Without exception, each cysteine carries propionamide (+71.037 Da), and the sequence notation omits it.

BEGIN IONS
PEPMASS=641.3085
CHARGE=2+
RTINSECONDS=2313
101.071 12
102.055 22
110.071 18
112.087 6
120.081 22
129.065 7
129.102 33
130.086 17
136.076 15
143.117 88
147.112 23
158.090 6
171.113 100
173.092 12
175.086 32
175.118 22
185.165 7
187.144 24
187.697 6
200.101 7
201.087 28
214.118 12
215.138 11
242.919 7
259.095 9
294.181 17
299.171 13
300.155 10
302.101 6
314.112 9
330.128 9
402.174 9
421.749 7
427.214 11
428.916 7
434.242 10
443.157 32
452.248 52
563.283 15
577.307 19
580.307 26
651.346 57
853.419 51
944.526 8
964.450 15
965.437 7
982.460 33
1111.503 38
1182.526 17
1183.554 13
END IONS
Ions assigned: y1 +K at 147.112, y2 +F at 294.181, y4 +GT at 452.248, y5 +Q at 580.307, y6 +A at 651.346, y7 +W[Oxidation] at 853.419, y7(2+) at 427.214, y8 +E at 982.460, y9 +E at 1111.503, b2 +VA at 171.113, b3 +E at 300.155, y1-H2O at 129.102, y1-NH3 at 130.086, y4-H2O at 434.242, y5-NH3 at 563.283, y8-H2O at 964.450, y8-NH3 at 965.437, a2 at 143.117, int. AE-CO at 173.092, int. AQ at 200.101, int. AE at 201.087, int. AEE at 330.128, int. W[Oxidation]AQ at 402.174, imm Q at 101.071, imm E at 102.055, imm F at 120.081
Likeliest peptide: VAEEW[Oxidation]AQGTFK
Confidence: probable
Modifications: oxidation on W5
Elemental formula: C58H84N14O19
Mass error: -1.0 ppm
Bonds covered: 8 of 10
Source protein: Argininosuccinate lyase (ASL, Q3SZJ0)
Residues: 70-80
Precursor neutral mass: 1280.602 Da

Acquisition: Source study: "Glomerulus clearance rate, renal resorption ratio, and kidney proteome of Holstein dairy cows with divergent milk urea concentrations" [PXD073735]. Origin (species): Bos taurus. Conditions of this sample: strain: German Holstein; material: kidney cortex and medulla; medium: total mixed ration, 15% crude protein. Proteins were digested with trypsin. Run on Q Exactive HF.